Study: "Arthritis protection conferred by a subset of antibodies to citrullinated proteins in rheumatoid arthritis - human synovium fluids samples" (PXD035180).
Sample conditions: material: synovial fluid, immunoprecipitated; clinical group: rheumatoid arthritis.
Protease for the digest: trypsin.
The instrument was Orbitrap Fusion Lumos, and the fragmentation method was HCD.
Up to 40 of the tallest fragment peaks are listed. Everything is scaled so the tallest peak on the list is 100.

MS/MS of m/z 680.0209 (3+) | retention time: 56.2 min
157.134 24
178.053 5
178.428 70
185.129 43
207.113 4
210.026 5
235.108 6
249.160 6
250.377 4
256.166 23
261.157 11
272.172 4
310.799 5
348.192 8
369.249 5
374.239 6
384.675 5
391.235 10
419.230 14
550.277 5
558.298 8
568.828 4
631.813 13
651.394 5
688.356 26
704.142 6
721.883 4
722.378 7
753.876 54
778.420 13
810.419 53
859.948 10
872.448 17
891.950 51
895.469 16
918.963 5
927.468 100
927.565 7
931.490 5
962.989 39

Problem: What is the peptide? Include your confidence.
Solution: LAAYLMLM(+15.99)RSPSQADINK - 90%; or LAAYLM(+15.99)LMRSPSQADINK - 5%

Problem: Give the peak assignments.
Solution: 261.157: y2+ | 374.239: y3+ | 872.448: y8+ | 558.298: y10++ | 631.813: y11++ | 753.876: y13++ | 810.419: y14++ | 891.950: y15++ | 927.468: y16++ | 962.989: y17++ | 185.129: b2+ | 256.166: b3+ | 419.230: b4+ | 778.420: y14-CH4SO++ | 859.948: y15-CH4SO++ | 895.469: y16-CH4SO++ | 918.963: y16-NH3++ | 157.134: a2+ | 391.235: a4+ | 207.113: internal-AY-CO | 235.108: internal-AY | 348.192: internal-AYL

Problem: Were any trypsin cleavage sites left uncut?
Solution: 1 skipped, after R9.

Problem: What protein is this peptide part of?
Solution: Apolipoprotein B-100 (APOB, P04114), residues 559 to 576.